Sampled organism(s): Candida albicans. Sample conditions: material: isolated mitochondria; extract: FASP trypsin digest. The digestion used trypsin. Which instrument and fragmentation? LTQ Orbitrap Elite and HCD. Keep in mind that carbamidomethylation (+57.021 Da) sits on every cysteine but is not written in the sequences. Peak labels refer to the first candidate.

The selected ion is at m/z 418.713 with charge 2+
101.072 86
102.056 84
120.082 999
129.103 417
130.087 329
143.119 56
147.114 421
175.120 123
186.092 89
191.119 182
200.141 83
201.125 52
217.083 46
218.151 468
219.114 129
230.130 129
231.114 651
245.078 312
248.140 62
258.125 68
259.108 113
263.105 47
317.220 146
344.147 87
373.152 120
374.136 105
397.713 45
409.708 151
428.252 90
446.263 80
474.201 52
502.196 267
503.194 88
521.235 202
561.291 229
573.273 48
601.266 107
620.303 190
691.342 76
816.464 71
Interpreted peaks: 101.07 = a1 | 102.06 = immonium E | 120.08 = immonium F | 129.10 = y1-H2O | 130.09 = y1-NH3 | 147.11 = y1 | 200.14 = y2-H2O | 201.13 = y2-NH3 | 217.08 = internal DE-CO | 218.15 = y2 | 245.08 = internal DE | 248.14 = a2 | 258.13 = b2-H2O | 259.11 = b2-NH3 | 263.11 = internal FD | 317.22 = y3 | 344.15 = internal DEV | 373.15 = b3-H2O | 374.14 = b3-NH3 | 409.71 = prec-H2O^2 | 428.25 = y4-H2O | 446.26 = y4 | 502.20 = b4-H2O | 561.29 = y5 | 601.27 = b5-H2O
Candidate: QFDEVAK (0.99)
Calculated monoisotopic mass: 835.4076 Da
Cleavages seen: 5 of 6
Measured neutral mass: 835.411 Da
Order taken from the database: Q1-F2